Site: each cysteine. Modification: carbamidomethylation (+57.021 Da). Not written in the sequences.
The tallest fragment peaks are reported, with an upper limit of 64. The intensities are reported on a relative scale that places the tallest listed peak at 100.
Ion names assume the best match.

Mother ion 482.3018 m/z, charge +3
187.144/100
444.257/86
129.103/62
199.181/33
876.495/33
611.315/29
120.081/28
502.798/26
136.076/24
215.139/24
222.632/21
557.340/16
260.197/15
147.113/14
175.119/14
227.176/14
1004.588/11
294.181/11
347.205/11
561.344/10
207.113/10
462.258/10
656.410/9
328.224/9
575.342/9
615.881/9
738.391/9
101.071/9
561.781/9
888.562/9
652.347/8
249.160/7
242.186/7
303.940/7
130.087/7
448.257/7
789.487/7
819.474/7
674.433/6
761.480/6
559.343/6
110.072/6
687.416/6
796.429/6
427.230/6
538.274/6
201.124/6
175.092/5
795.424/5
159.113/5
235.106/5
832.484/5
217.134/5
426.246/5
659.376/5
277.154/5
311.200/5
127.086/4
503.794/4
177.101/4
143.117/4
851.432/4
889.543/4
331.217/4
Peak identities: 175.119 is y1 +R; 347.205 is y3 +TA; 444.257 is y4 +P; 222.632 is y4^2+; 557.340 is y5 +L; 656.410 is y6 +V; 819.474 is y7 +Y; 876.495 is y8 +G; 1004.588 is y9 +K; 502.798 is y9^2+; 559.343 is y10^2+ +I; 615.881 is y11^2+ +I; 215.139 is b2 +TI; 328.224 is b3 +I; 789.487 is b7; 888.562 is b8 +V; 426.246 is y4-H2O; 427.230 is y4-NH3; 187.144 is a2; 199.181 is int II-CO; 227.176 is int II; 242.186 is int IK; 448.257 is int KGYV; 136.076 is imm Y
Interpretation: TIIIKGYVLPTAR
Confidence in the match: 99%
Formula: C68H117N17O17; Mass error: +1.5 ppm; Bonds covered: 10 of 12; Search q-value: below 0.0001; From protein: Galectin-4 (Lgals4, Q8K419); Stretches of unproven order: T1-I2, T11-A12

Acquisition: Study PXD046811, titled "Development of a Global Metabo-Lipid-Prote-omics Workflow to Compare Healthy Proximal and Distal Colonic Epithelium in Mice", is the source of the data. Organism of origin: Mus musculus. Sample details: genotype: wild type; health: healthy. The digesting enzyme was trypsin. Fragmentation: HCD; instrument: Q Exactive HF-X.